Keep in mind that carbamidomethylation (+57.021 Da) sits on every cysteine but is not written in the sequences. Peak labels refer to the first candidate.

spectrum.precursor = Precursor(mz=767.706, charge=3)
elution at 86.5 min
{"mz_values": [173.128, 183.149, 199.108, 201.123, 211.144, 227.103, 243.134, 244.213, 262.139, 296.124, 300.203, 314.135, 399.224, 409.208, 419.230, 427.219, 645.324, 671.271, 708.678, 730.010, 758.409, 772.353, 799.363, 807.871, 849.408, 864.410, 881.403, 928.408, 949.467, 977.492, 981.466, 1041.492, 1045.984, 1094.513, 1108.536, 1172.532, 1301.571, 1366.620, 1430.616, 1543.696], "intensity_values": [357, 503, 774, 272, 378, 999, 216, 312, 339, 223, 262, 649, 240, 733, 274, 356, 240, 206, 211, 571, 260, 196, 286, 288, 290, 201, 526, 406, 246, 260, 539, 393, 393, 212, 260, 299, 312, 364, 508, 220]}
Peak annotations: 227.103 (int PE), 199.108 (int PE-CO), 409.208 (y3+), 314.135 (int PES), 730.010 (y18+++), 981.466 (y16++), 881.403 (y14++), 1430.616 (y11+), 183.149 (a2+), 928.408 (y7+), 1041.492 (y8+), 1045.984 (y17++), 211.144 (b2+), 1366.620 (y11-CH4SO+), 173.128 (int SI-CO), 427.219 (b4+), 262.139 (y2+), 1301.571 (y10+), 1172.532 (y9+), 849.408 (y14-CH4SO++), 807.871 (y13++), 799.363 (y6+), 419.230 (int SIFA), 201.123 (int SI), 758.409 (b7+), 977.492 (y8-CH4SO+), 1108.536 (y9-CH4SO+), 949.467 (y16-CH4SO++), 399.224 (a4+), 645.324 (int PESIFA), 296.124 (int PES-H2O), 1543.696 (y12+), 243.134 (int IE), 1094.513 (y18++), 671.271 (y5+), 864.410 (y7-CH4SO+), 772.353 (y12++)
Call: LPESIFAIEEMLEKM(ox)DFDK (confidence 99%)
Modifications: oxidation on M15; Calculated monoisotopic mass: 2300.0956 Da; Bond coverage: 16 of 18; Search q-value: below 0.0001; Protein match: Unconventional myosin IB (EHI_110810, C4LUC7); Precursor neutral mass: 2300.096 Da; Order not shown by the fragments: M15-D16, D18-K19

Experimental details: The sample was prepared from Entamoeba histolytica HM-1:IMSS. Conditions of this sample: strain: HM-1:IMSS; material: trophozoites; genotype: empty vector (pEhEx-HA mock); treatment: DSP crosslinking; medium: BIS medium; extract: anti-HA co-immunoprecipitation eluate. Enzyme used for proteolysis: trypsin. Acquisition instrument: Orbitrap Fusion Lumos.